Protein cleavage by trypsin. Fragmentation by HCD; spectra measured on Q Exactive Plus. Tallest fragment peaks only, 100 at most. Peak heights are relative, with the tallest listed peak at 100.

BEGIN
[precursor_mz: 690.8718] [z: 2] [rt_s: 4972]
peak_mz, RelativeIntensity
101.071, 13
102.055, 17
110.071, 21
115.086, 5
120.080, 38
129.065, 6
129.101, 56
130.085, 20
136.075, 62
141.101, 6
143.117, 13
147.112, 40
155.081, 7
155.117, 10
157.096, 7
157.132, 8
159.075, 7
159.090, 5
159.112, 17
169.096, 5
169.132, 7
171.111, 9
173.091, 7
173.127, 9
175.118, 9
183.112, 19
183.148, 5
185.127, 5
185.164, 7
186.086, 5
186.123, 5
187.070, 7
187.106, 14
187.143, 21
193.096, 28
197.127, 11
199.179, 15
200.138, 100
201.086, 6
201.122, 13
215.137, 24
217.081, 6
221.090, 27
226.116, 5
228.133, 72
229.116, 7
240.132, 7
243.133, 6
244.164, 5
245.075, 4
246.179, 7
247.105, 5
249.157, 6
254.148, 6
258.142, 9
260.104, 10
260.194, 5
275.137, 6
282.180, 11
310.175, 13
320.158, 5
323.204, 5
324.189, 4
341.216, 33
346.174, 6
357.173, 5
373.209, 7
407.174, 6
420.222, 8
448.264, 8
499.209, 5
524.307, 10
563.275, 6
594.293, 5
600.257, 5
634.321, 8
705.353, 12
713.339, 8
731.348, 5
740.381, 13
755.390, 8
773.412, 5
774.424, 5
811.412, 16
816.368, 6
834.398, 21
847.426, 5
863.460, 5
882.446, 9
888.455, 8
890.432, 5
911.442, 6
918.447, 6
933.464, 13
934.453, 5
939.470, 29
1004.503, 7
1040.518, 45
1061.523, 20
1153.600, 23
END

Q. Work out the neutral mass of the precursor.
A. (m/z − 1.00728) × 2 = 1379.729 Da.

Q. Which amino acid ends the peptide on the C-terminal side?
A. Lysine, symbol K.

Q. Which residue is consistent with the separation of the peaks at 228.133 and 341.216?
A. Measured gap 113.083 versus residue mass 113.084: a match to leucine or isoleucine (L/I).

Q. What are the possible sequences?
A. NLLTGAASETIYK, probability 99%

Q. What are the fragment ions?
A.
* 147.112 = y1+
* 310.175 = y2+
* 524.307 = y4+
* 740.381 = y6+
* 811.412 = y7+
* 882.446 = y8+
* 939.470 = y9+
* 1040.518 = y10+
* 1153.600 = y11+
* 228.133 = b2+
* 341.216 = b3+
* 129.101 = y1-H2O+
* 130.085 = y1-NH3+
* 323.204 = b3-H2O+
* 324.189 = b3-NH3+
* 200.138 = a2+
* 102.055 = imm. E
* 136.075 = imm. Y
Likely also present: GYVGAVEAADAMVK (2+, m/z 690.84): b2+ 221.090, y2+ 246.179, b3+ 320.158, y6+ 634.321, y7+ 705.353, y8+ 834.398, y9+ 933.464, y10+ 1004.503, y11+ 1061.523